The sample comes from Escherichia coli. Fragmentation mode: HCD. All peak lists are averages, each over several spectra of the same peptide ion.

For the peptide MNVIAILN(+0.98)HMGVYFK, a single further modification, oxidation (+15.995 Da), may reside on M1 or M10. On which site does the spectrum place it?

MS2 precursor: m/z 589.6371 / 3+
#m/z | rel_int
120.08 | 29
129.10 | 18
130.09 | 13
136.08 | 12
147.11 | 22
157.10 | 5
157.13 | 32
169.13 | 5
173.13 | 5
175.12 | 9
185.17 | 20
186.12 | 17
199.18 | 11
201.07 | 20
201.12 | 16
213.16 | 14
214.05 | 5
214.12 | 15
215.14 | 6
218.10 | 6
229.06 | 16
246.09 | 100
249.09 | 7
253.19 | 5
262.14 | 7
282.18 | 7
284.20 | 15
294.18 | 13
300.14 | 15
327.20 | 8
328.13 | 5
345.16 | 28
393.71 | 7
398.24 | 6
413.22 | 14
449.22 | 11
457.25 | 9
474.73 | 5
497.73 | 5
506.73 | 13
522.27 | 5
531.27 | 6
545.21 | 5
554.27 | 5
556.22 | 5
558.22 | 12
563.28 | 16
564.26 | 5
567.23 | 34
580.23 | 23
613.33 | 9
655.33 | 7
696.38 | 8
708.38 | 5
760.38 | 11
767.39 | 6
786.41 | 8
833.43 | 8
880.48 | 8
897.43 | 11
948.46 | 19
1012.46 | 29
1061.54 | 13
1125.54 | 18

Evidence: b2 at 246.09, b3 at 345.16 and y8 at 1012.46. Fits M10. Does not fit M1. The modification sits at M10, so the peptide is MNVIAILN(+0.98)HM(+15.99)GVYFK.

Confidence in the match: high, 99%
Assigned peaks:
246.09 → b2
120.08 → immonium F
1012.46 → y8
345.16 → b3
147.11 → y1
185.17 → internal VI-CO
948.46 → y8-CH4SO
1125.54 → y9
129.10 → y1-H2O
186.12 → internal NV-CO
563.28 → y9 2+
229.06 → b2-NH3
214.12 → internal NV
284.20 → internal VIA
213.16 → internal VI
130.09 → y1-NH3
294.18 → y2
1061.54 → y9-CH4SO
506.73 → y8 2+
136.08 → immonium Y
897.43 → y7
760.38 → y6
449.22 → y7 2+
613.33 → y5
457.25 → y3
833.43 → y7-CH4SO
696.38 → y6-CH4SO
327.20 → internal NVI
655.33 → y11 2+
398.24 → internal NVIA
531.27 → y9-CH4SO 2+
218.10 → a2
328.13 → b3-NH3
474.73 → y8-CH4SO 2+
157.10 → internal GV